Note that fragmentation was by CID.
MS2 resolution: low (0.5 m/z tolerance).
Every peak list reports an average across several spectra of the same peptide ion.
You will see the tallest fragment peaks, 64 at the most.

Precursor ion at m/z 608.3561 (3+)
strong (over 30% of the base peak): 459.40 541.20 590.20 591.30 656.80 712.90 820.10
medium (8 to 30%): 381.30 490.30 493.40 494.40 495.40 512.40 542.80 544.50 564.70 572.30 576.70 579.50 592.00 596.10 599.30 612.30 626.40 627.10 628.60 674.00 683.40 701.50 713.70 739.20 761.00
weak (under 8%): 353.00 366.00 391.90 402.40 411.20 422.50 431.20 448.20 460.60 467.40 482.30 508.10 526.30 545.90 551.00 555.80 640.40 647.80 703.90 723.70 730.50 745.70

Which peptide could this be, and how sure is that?
ALTILGAVVHEFLGVQR, 99%

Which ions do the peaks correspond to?
y3: 402.40
y4: 459.40
y5: 572.30
y8++: 493.40
y9++: 542.80
y12++: 656.80
y13++: 712.90
y15++: 820.10
b5: 512.40
b7: 640.40
b12++: 626.40
b13++: 683.40
b4-H2O: 381.30
b13-H2O++: 674.00

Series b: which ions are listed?
b5, b7, b12 and b13.

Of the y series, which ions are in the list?
y3, y4, y5, y8, y9, y12, y13 and y15.

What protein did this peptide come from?
S-M checkpoint control protein rad4 (rad4, P32372), residues 418 to 434.